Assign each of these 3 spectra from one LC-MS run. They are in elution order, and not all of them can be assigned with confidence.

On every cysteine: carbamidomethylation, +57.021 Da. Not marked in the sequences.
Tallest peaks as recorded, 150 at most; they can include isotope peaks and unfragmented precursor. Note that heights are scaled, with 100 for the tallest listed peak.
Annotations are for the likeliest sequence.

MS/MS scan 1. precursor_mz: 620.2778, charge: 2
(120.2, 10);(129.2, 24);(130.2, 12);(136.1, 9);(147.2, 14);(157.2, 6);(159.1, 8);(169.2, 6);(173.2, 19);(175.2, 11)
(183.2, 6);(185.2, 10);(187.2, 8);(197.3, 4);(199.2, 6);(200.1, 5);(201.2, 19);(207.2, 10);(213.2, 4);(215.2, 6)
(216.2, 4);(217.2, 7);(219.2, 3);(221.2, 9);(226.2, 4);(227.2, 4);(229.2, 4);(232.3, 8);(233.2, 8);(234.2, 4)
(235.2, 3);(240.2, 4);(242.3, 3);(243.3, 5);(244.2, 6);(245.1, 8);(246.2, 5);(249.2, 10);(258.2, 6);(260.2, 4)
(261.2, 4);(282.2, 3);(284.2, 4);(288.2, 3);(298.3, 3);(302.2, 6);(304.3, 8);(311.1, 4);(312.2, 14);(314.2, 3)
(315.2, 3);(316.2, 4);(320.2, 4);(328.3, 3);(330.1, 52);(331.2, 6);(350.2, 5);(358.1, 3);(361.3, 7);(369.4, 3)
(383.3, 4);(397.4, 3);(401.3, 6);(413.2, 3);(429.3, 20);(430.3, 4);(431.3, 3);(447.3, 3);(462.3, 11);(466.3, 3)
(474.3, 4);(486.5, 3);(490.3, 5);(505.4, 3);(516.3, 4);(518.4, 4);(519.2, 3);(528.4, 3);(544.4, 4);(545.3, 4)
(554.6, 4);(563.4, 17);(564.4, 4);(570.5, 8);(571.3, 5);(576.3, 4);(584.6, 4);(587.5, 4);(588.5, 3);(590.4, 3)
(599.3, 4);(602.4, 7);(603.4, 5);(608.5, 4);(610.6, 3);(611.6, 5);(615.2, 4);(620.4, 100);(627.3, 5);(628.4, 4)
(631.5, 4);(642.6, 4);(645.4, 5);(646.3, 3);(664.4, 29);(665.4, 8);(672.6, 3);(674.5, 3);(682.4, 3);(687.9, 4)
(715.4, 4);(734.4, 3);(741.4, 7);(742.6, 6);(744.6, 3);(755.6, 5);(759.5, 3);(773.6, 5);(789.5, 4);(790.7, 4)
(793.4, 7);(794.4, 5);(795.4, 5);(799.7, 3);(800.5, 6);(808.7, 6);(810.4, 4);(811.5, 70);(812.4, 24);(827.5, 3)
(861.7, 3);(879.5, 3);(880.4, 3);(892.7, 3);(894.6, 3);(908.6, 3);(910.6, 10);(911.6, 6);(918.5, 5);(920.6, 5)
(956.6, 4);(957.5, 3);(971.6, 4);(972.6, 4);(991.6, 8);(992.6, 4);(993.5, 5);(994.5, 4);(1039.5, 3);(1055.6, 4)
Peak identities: 120.2: imm F, 157.2: y1-H2O, 173.2: a2, 175.2: y1, 183.2: b2-H2O, 201.2: b2, 215.2: y2-NH3, 232.3: y2, 302.2: a3, 312.2: b3-H2O, 330.1: b3, 361.3: y3, 401.3: a4, 429.3: b4, 430.3: b4 M+1, 462.3: y4, 563.4: y5, 564.4: y5 M+1, 576.3: b5, 664.4: y6, 665.4: y6 M+1, 793.4: y7-H2O, 811.5: y7, 812.4: y7 M+1, 879.5: b8, 910.6: y8, 911.6: y8 M+1
Match: [Formyl]-GDEVFTTTEGR
ID confidence: 80%
Alternative assignments: none found
Precursor neutral mass: 1238.541 Da

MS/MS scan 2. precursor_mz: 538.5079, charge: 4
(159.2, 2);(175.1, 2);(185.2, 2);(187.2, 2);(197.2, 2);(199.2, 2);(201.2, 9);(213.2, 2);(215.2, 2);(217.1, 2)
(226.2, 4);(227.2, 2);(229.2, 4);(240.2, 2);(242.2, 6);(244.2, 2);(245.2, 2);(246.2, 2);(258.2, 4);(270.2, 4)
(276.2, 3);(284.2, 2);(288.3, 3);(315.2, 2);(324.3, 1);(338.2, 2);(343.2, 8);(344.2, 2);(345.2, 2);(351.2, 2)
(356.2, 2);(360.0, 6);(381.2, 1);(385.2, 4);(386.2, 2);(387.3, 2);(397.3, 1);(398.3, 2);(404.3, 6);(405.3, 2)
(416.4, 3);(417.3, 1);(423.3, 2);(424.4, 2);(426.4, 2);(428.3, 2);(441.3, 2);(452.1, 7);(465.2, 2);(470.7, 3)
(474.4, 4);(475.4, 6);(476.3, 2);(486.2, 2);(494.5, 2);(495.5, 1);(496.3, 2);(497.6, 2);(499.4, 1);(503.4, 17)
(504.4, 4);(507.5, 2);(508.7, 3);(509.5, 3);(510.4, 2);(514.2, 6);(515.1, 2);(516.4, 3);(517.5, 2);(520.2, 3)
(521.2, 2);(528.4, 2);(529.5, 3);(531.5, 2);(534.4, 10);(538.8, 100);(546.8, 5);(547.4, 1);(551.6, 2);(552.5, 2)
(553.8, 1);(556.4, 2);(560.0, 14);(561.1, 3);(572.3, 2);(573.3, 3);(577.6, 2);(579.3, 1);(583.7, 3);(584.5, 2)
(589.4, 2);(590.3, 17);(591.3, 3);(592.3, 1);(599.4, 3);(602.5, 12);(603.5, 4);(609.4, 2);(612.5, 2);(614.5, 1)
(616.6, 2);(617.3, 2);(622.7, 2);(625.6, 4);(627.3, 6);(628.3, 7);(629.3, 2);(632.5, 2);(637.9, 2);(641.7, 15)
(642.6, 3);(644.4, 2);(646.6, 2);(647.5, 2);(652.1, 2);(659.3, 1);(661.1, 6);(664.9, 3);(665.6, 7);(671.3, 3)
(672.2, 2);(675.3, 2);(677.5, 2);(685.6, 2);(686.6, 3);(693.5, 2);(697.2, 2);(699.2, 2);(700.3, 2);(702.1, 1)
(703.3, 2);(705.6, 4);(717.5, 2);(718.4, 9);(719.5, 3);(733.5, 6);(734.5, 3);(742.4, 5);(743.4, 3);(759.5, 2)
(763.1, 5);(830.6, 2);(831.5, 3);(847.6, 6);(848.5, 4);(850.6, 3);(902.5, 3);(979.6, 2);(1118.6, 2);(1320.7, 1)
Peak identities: 159.2: b2, 258.2: y2-H2O, 276.2: y2, 288.3: b3, 360.0: y6 2+, 385.2: b4, 404.3: y3, 405.3: y3 M+1, 452.1: y8 2+, 475.4: y4, 476.3: y4 M+1, 503.4: y13-NH3 3+ or y13-H2O 3+, 514.2: b5, 515.1: b5 M+1, 516.4: y9 2+, 534.4: precursor-H2O 4+, 546.8: y14 3+, 560.0: y10 2+, 572.3: y5-H2O, 573.3: y5-NH3, 590.3: y5, 591.3: y5 M+1, 627.3: b6, 641.7: y11 2+, 661.1: b12 2+, 705.6: y12 2+, 717.5: b13 2+, 718.4: y6, 719.5: y6 M+1, 742.4: b7, 743.4: b7 M+1, 763.1: y13 2+, 831.5: y7, 902.5: y8, 1118.6: y10, 1320.7: b12
Match: GTED[Dehydrated]ELDKYSEALKDAQEK
ID confidence: 50%
Alternative assignments: GTEDE[Dehydrated]LDKYSEALKDAQEK (confidence 10%); GT[Dehydrated]EDELDKYSEALKDAQEK (confidence 10%); GTE[Dehydrated]DELDKYSEALKDAQEK (confidence 10%)
Too few site-determining ions to place the modification firmly.
Precursor neutral mass: 2150.002 Da

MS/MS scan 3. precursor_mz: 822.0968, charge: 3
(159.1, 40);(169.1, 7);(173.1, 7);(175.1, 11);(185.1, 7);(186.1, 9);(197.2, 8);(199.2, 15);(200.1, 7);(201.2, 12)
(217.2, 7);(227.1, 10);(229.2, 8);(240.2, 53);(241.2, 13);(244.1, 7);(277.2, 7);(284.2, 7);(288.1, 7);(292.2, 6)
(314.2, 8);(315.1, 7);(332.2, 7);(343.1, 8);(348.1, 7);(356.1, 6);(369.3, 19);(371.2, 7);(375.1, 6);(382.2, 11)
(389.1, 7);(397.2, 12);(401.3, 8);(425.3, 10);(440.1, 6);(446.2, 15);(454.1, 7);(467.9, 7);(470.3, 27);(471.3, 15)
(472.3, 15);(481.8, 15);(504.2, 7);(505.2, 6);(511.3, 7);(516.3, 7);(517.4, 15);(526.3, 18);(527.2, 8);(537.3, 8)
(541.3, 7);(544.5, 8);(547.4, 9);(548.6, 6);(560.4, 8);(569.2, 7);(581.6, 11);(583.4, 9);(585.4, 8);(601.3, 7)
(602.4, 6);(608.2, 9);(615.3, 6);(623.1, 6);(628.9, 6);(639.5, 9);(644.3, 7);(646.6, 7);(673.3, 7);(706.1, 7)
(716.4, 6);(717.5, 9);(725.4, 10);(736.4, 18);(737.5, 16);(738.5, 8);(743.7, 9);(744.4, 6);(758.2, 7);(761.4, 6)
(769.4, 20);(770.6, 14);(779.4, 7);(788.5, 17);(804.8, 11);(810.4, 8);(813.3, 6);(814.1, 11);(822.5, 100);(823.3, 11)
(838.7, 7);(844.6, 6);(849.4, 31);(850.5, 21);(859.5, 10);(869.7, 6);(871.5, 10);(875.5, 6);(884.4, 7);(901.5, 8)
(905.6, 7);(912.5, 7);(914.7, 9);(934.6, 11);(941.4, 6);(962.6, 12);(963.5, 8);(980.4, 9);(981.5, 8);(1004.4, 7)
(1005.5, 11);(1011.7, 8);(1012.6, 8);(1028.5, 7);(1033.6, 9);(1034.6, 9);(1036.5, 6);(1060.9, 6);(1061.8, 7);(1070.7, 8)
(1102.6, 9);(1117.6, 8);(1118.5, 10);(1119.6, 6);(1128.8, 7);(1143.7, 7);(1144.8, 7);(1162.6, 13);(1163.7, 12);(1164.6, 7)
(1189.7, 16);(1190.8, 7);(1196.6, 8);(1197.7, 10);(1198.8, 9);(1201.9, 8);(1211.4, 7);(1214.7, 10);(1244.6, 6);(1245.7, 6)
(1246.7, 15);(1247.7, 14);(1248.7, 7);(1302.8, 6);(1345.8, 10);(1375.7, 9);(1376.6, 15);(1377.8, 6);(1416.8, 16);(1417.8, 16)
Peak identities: 159.1: imm W, 446.2: y3, 537.3: b4, 547.4: y4, 608.2: b5, 646.6: y5, 716.4: y13 2+, 717.5: y6, 736.4: b6, 788.5: y7, 849.4: b7, 850.5: b7 M+1, 859.5: y8, 962.6: b8, 963.5: b8 M+1, 1033.6: b9, 1102.6: y10, 1162.6: b10, 1163.7: b10 M+1, 1189.7: y11, 1190.8: y11 M+1, 1302.8: y12
Match: [Formyl]-LHEEAQLLAELSDQAAAVTWLK
ID confidence: 85%
Alternative assignments: none found
Precursor mass error: +1.6 ppm | Precursor neutral mass: 2463.269 Da

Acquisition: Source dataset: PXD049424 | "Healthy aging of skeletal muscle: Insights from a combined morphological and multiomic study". Taxon: Homo sapiens. Sample details: material: skeletal muscle biopsy; clinical group: healthy (no neuromuscular disorder); extract: whole tissue protein lysate, tryptic digest. Digestion enzyme: trypsin. Tandem mass spectra were obtained on Orbitrap Fusion Lumos by means of HCD fragmentation. The fragment scans are low resolution (about ±0.5 m/z).